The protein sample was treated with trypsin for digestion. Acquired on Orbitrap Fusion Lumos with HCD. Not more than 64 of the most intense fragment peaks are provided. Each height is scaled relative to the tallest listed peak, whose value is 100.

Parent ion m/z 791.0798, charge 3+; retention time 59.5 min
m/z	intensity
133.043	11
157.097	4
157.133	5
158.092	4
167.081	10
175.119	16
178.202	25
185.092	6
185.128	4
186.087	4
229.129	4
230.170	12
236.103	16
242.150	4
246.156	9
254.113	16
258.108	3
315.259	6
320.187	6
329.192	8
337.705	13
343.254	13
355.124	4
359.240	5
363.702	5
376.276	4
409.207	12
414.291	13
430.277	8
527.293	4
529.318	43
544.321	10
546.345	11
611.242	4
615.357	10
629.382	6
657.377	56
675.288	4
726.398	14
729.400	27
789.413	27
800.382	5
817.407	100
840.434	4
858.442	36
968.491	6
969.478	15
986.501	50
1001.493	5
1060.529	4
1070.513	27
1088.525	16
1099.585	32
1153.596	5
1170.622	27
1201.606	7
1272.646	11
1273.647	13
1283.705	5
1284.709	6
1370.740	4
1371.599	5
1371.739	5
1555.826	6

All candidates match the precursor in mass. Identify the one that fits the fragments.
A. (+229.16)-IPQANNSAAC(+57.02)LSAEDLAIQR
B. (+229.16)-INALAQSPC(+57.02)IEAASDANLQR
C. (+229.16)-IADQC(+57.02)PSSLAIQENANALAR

C, peptide (+229.16)-IADQC(+57.02)PSSLAIQENANALAR. Matching b and y ions: 2 for A, 2 for B and 22 for C.

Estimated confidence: high
Labelled peaks:
817.407: b5
657.377: b4
986.501: y9
529.318: b3
858.442: y8
1099.585: y10
729.400: y7
789.413: a5
1170.622: y11
1070.513: b8-H2O
175.119: y1
1088.525: b8
969.478: y9-NH3
343.254: b1
1273.647: b10 isotope
414.291: b2
230.170: cleaved tag
1272.646: b10
133.043: C(cam) immonium
544.321: y5
615.357: y6
167.081: internal-PS-H2O
246.156: y2
430.277: y4
1201.606: b9
1284.709: y12 isotope
629.382: a4
968.491: y9-H2O
315.259: a1
185.092: internal-PS
359.240: y3
1153.596: y11-NH3
1371.739: y13 isotope
157.133: internal-LA-CO
800.382: b5-NH3
1001.493: b7
1283.705: y12
157.097: internal-PS-CO
527.293: y5-NH3
158.092: y1-NH3
229.129: y2-NH3
1370.740: y13
840.434: y8-H2O
186.087: internal-NA
185.128: internal-LA
242.150: internal-IQ
1060.529: a8
258.108: internal-QE